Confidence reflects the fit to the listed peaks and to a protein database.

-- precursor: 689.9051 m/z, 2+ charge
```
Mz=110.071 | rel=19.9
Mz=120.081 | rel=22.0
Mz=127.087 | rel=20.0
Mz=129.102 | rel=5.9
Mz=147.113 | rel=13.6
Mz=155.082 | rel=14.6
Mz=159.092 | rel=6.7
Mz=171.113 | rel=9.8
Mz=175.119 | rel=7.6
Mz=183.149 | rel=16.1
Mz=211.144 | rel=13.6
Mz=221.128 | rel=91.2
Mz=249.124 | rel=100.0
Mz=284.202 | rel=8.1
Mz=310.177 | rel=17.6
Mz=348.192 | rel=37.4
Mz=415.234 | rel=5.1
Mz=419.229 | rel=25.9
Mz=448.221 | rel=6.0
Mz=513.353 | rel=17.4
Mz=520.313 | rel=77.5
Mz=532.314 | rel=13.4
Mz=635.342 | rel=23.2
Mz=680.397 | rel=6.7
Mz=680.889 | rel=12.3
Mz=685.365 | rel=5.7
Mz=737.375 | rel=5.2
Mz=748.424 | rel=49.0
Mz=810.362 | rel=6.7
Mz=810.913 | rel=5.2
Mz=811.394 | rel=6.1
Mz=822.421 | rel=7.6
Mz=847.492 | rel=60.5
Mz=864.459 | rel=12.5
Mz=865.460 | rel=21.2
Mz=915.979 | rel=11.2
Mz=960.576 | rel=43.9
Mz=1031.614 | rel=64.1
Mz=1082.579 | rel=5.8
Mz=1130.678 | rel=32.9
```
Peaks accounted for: 147.113 y1 +K | 310.177 y2 +Y | 520.313 y4 +PI | 635.342 y5 +D | 748.424 y6 +L | 847.492 y7 +V | 960.576 y8 +L | 1031.614 y9 +A | 1130.678 y10 +V | 249.124 b2 +TF | 348.192 b3 +V | 419.229 b4 +A | 532.314 b5 +L | 129.102 y1-H2O | 221.128 a2 | 171.113 int VA | 183.149 int PI-CO | 211.144 int PI | 120.081 Imm-F
Candidates, best first:
#1 TFVALVLDPIYK (99%)
Modifications: none; Calculated monoisotopic mass: 1377.7908 Da; Precursor mass error: +3.5 ppm; Share of listed intensity explained: 77%; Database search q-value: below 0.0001; Measured neutral mass: 1377.796 Da; Order taken from the database: T1-F2, P9-I10

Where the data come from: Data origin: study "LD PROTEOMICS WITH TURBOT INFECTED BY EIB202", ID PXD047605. Sample organism: Scophthalmus maximus. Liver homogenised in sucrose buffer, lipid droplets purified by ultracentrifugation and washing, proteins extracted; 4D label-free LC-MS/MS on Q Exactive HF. Experimental condition: material: liver lipid droplets; time: 48 hours post-injection; treatment: PBS injection (control). The proteins underwent trypsin digestion. MS2 spectra: HCD, acquired on Q Exactive HF.